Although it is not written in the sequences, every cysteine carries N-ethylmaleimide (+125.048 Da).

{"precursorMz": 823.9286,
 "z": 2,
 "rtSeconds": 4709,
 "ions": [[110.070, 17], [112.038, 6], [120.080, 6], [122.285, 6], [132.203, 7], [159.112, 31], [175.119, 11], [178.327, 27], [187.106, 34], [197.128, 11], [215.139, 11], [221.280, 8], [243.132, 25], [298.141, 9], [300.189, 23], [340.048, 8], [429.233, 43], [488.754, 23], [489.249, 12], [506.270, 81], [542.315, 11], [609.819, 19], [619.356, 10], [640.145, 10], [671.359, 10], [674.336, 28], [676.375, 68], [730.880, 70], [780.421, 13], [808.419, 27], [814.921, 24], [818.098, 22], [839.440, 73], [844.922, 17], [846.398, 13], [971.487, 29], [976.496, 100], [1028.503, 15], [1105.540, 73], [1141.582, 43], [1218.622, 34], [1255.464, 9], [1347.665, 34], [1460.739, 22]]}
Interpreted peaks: 175.119 = y1; 506.270 = y4; 619.356 = y5; 676.375 = y6; 839.440 = y7; 976.496 = y8; 488.754 = y8²⁺; 1105.540 = y9; 1218.622 = y10; 609.819 = y10²⁺; 1347.665 = y11; 674.336 = y11²⁺; 1460.739 = y12; 730.880 = y12²⁺; 780.421 = y13²⁺; 187.106 = b2; 300.189 = b3; 429.233 = b4; 542.315 = b5; 671.359 = b6; 808.419 = b7; 971.487 = b8; 1028.503 = b9; 1141.582 = b10; 489.249 = y4-NH3; 159.112 = a2; 814.921 = parent-H2O²⁺; 215.139 = internal LE-CO; 243.132 = internal LE; 110.070 = Imm-H; 120.080 = Imm-F
Candidate peptides: {"SVLELEHYGLPFSR": "secure"}
Chemical formula: C76H115N19O22 | Observed mass: 1645.843 Da | Residues the ladder does not order: P11-S13

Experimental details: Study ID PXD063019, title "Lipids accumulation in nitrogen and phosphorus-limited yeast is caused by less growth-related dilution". The study's record names Yarrowia lipolytica and Rhodotorula toruloides. Sample conditions: strain: IFO0880; material: cells; method: label-free data-dependent acquisition, Orbitrap Fusion Lumos. Proteins were subjected to digestion with trypsin. These are HCD spectra.